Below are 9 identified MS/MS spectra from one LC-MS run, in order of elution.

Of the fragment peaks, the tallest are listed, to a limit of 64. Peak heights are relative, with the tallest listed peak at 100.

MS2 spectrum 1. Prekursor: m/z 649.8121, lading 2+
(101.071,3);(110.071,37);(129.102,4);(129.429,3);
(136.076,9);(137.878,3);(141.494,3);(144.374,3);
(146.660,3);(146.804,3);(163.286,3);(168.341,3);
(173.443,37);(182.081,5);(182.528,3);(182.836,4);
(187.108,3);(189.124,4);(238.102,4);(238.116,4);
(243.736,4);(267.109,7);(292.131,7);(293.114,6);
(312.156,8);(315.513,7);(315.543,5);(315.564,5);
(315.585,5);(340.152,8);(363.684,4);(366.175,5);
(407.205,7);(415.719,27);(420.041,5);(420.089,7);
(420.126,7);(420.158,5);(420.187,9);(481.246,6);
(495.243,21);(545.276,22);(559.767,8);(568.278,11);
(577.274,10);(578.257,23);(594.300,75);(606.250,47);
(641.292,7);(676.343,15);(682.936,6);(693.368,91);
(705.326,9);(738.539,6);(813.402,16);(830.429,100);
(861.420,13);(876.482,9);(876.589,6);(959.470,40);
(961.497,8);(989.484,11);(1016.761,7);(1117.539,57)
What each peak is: 101.071: immonium Q; 110.071: immonium H; 136.076: immonium Y; 182.081: y1; 267.109: internal EH; 292.131: y2-H2O; 293.114: y2-NH3; 312.156: a3; 340.152: b3; 366.175: internal VEH; 407.205: y6-NH3^2; 415.719: y6^2; 420.187: y3-H2O; 495.243: b8^2; 577.274: y4-NH3; 578.257: a5; 594.300: y4; 606.250: b5; 641.292: p-NH3^2; 676.343: y5-NH3; 693.368: y5; 705.326: b6; 813.402: y6-NH3; 830.429: y6; 861.420: b7; 959.470: y7; 989.484: b8; 1117.539: b9
Call: (pyro)-QEVEHVRQQY (99%)
Error: +3.5 ppm
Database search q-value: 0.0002
Source protein: Cingulin (CGN, Q9P2M7)
Location: 513-522
Precursor neutral mass: 1297.610 Da
Residues the ladder does not order: Q1-V3

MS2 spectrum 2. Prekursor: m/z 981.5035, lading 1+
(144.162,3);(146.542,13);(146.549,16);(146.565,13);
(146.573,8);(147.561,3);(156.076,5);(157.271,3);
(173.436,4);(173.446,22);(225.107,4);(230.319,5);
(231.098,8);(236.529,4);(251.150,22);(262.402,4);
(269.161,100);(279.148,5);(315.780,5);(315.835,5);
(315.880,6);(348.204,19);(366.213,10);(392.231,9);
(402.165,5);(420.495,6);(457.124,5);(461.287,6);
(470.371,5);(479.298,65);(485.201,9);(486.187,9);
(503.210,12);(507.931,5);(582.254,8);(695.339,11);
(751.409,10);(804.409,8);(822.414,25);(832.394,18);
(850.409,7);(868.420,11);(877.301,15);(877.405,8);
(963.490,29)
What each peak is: 231.098: b2; 251.150: y2-H2O; 269.161: y2; 348.204: internal PLH; 402.165: b4; 461.287: y4-H2O; 479.298: y4; 485.201: b5-H2O; 486.187: b5-NH3; 503.210: b5; 582.254: b6-H2O; 695.339: b7-H2O; 751.409: y7; 822.414: a8; 832.394: b8-H2O; 850.409: b8; 963.490: p-H2O
Call: TEGNTPLHL (99%)
Error: +3.6 ppm
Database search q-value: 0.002
Source protein: 26S proteasome non-ATPase regulatory subunit 10 (PSMD10, O75832)
Location: 170-178
Precursor neutral mass: 980.496 Da
Residues the ladder does not order: T1-E2, G3-N4, P6-L7

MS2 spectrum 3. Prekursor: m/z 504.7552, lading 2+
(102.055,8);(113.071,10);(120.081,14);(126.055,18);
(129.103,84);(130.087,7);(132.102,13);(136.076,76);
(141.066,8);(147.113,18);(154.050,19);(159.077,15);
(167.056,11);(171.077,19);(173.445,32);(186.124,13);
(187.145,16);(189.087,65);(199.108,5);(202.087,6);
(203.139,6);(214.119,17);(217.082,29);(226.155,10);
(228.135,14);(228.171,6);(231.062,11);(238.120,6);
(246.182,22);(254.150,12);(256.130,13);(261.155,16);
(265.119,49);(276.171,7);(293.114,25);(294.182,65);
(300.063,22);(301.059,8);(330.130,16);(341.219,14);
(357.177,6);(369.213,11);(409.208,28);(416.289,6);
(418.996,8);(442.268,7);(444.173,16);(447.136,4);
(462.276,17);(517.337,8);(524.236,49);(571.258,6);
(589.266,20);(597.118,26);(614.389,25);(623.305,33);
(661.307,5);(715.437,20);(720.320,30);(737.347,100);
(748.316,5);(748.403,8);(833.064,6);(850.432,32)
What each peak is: 120.081: immonium F; 129.103: y1-H2O; 130.087: y1-NH3; 141.066: b2-H2O; 147.113: y1; 159.077: b2; 254.150: b3-H2O; 276.171: y2-H2O; 294.182: y2; 330.130: internal VDD; 409.208: y3; 444.173: internal NVDD; 524.236: y4; 623.305: y5; 720.320: y6-NH3; 737.347: y6; 850.432: y7
Call: GTINVDDFK (99%)
Error: +3.4 ppm
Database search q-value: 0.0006
Source protein: U5 small nuclear ribonucleoprotein 200 kDa helicase (SNRNP200, O75643)
Location: 529-537
Precursor neutral mass: 1007.496 Da
Residues the ladder does not order: G1-T2
Probable second peptide in the scan: YETPTGIKV [z=2] - 246.182: y2; 293.114: b2; 416.289: y4; 517.337: y5; 614.389: y6; 715.437: y7

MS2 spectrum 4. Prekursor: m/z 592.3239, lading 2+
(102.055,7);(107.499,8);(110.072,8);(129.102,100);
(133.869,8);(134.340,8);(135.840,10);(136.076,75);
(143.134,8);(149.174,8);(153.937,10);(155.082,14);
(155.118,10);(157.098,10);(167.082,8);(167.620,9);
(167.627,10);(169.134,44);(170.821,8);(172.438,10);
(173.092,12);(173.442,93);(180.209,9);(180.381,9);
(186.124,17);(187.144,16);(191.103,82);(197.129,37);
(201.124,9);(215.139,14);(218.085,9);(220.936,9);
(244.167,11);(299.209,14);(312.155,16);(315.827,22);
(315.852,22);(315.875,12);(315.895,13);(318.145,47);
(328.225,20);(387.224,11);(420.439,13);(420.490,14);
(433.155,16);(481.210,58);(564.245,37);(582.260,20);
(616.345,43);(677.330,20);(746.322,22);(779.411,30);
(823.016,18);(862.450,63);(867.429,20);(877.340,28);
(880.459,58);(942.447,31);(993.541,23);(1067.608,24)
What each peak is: 136.076: immonium Y; 173.092: y2-H2O; 191.103: y2; 299.209: b3; 318.145: internal PGY; 387.224: y4-H2O; 481.210: internal PGYY; 582.260: internal PGYYT; 616.345: b6; 779.411: b7; 862.450: b8-H2O; 867.429: y8-H2O; 880.459: b8; 993.541: b9
Call: KVAPGYYTLTA (99%)
Error: +4.0 ppm
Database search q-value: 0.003
Source protein: Integrin beta-4 (ITGB4, P16144)
Location: 915-925
Precursor neutral mass: 1182.633 Da
Residues the ladder does not order: K1-A3, P4-Y6, T10-A11

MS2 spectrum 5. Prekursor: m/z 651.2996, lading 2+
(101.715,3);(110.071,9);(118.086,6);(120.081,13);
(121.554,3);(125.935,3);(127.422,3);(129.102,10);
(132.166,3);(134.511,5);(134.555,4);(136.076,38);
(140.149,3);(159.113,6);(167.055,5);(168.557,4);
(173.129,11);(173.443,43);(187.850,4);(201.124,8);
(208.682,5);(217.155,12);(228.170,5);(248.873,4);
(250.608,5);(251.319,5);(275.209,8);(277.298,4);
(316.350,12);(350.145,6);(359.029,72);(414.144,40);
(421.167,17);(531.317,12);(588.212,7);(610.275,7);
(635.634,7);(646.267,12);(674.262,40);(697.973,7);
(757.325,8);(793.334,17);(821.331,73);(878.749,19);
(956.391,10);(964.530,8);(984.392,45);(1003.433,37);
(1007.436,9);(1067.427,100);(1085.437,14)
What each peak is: 110.071: immonium H; 118.086: y1; 120.081: immonium F; 136.076: immonium Y; 173.129: internal TV-CO; 201.124: internal TV; 217.155: y2; 350.145: b3-CH4SO; 414.144: b3; 646.267: a5; 674.262: b5; 793.334: a6; 821.331: b6; 956.391: a7; 984.392: b7; 1067.427: b8-H2O; 1085.437: b8
Call: M(ox)EHPYFYTVV (99%)
Error: +3.7 ppm
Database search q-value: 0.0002
Precursor neutral mass: 1300.585 Da
Residues the ladder does not order: M1-H3, P4-Y5

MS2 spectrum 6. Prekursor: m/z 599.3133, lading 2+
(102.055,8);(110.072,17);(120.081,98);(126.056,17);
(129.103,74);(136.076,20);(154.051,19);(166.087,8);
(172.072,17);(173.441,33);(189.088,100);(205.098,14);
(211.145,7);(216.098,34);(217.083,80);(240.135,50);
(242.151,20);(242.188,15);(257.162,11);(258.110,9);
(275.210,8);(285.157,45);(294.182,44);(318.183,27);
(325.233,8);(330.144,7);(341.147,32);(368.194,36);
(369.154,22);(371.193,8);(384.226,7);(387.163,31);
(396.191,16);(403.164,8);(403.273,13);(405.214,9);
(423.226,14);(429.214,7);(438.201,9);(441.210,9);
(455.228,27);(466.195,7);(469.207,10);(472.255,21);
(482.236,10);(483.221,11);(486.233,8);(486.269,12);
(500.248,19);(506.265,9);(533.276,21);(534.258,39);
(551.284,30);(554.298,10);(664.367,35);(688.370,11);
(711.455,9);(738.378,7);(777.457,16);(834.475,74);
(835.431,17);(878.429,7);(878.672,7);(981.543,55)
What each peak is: 102.055: immonium E; 120.081: immonium F; 166.087: y1; 189.088: a2; 205.098: internal FG; 217.083: b2; 242.151: internal IQ; 258.110: internal QE; 294.182: y2; 318.183: internal FGL; 371.193: internal IQE; 403.164: b4-H2O; 405.214: y3-H2O; 423.226: y3; 506.265: a5; 533.276: y4-H2O; 534.258: b5; 551.284: y4; 664.367: y5; 777.457: y6; 834.475: y7; 981.543: y8
Call: SEFGLIQEKF (99%)
Error: +3.6 ppm
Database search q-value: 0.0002
Source protein: Complex I assembly factor ACAD9, mitochondrial (ACAD9, Q9H845)
Location: 337-346
Precursor neutral mass: 1196.612 Da
Residues the ladder does not order: S1-E2

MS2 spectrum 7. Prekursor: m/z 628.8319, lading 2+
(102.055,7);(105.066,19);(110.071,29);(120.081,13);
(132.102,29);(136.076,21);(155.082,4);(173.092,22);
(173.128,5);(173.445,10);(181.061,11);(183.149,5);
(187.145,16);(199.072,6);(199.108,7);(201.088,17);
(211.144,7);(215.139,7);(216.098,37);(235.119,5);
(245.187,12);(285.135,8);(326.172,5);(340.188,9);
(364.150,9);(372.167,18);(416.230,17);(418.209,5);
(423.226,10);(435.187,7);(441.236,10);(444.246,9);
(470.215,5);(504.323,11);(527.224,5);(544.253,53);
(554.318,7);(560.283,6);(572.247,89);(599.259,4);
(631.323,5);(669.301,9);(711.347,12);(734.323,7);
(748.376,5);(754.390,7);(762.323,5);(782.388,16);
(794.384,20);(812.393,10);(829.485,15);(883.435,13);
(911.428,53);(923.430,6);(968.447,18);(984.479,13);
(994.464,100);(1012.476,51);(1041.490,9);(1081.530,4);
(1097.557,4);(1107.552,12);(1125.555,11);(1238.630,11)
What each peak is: 102.055: immonium E; 110.071: immonium H; 132.102: y1; 136.076: immonium Y; 173.092: a2; 183.149: internal PL-CO; 187.145: internal TL-CO; 201.088: b2; 211.144: internal PL; 215.139: internal TL; 235.119: internal HP; 245.187: y2; 340.188: internal PLE; 364.150: b3; 372.167: internal YAH; 435.187: b4; 441.236: internal PLET; 544.253: a5; 554.318: internal PLETL; 572.247: b5; 669.301: b6; 754.390: a7; 782.388: b7; 883.435: a8; 911.428: b8; 984.479: a9; 994.464: b9-H2O; 1012.476: b9; 1107.552: b10-H2O; 1125.555: b10
Call: AEYAHPLETLI (99%)
Error: +3.5 ppm
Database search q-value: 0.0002
Source protein: Methylsterol monooxygenase 1 (MSMO1, Q15800)
Location: 184-194
Precursor neutral mass: 1255.649 Da
Residues the ladder does not order: A1-E2

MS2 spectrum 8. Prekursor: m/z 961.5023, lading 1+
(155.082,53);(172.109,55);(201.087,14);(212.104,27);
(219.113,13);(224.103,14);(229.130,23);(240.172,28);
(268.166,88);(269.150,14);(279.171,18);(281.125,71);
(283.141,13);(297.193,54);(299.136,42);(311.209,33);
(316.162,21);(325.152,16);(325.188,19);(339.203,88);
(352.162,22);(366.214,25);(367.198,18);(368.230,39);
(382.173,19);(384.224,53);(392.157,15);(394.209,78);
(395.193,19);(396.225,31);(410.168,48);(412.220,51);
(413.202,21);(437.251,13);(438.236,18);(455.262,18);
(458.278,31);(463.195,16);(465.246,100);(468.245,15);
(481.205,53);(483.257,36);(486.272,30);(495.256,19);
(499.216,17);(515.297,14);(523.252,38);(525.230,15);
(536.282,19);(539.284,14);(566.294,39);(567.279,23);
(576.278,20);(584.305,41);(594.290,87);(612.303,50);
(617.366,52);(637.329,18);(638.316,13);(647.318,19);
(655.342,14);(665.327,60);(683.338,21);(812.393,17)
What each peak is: 201.087: b2; 279.171: y2; 481.205: b6-H2O; 499.216: b6; 584.305: a7; 594.290: b7-H2O; 612.303: b7; 617.366: y6; 655.342: a8; 665.327: b8-H2O; 683.338: b8; 812.393: b9-H2O
Call: AESGPGLAFI (99%)
Error: +3.5 ppm
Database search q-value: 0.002
Precursor neutral mass: 960.495 Da
Residues the ladder does not order: A1-E2, S3-G4, P5-G6, F9-I10

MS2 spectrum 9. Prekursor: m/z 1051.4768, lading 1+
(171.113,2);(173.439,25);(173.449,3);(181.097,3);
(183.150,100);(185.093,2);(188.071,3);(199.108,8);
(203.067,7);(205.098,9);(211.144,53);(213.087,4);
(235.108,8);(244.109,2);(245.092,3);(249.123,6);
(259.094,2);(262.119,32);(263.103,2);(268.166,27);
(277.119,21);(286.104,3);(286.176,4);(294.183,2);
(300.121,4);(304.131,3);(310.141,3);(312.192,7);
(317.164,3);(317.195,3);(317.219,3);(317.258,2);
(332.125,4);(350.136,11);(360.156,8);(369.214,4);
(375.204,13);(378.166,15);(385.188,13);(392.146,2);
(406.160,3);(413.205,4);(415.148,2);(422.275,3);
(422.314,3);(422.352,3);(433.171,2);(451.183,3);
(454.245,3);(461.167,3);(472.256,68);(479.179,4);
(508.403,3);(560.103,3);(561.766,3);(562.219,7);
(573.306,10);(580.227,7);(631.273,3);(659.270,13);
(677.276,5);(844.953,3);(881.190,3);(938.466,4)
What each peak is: 203.067: b2; 205.098: y1; 244.109: y2-H2O; 262.119: y2; 268.166: internal PIG; 294.183: internal TPI-H2O; 312.192: internal TPI; 350.136: b3; 360.156: internal FET-H2O; 369.214: internal TPIG; 375.204: y3; 378.166: internal FET; 392.146: internal DFE; 451.183: a4; 454.245: y4-H2O; 461.167: b4-H2O; 472.256: y4; 479.179: b4; 562.219: b5-H2O; 573.306: y5; 580.227: b5; 659.270: b6-H2O; 677.276: b6
Call: SDFETPIGW (99%)
Error: +3.5 ppm
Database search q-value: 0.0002
Source protein: FMR1-interacting protein NUFIP1 (NUFIP1, Q9UHK0)
Location: 6-14
Precursor neutral mass: 1050.470 Da
Residues the ladder does not order: S1-D2

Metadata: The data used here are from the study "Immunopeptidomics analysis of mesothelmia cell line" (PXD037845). Origin (species): Homo sapiens. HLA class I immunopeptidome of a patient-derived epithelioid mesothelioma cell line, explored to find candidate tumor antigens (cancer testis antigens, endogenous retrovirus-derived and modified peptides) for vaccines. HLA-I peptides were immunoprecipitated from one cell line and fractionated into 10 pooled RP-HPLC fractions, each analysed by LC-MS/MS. Cryomilled cells lysed in IGEPAL buffer; HLA-I complexes captured with W6/32 antibody, eluted with 10% acetic acid, RP-HPLC fractionated into 48 fractions concatenated to 10; nanoLC C18 Orbitrap Fusion DDA, HCD, no enzyme. No protease digestion was performed before the peptides were measured. MS used: Orbitrap Fusion.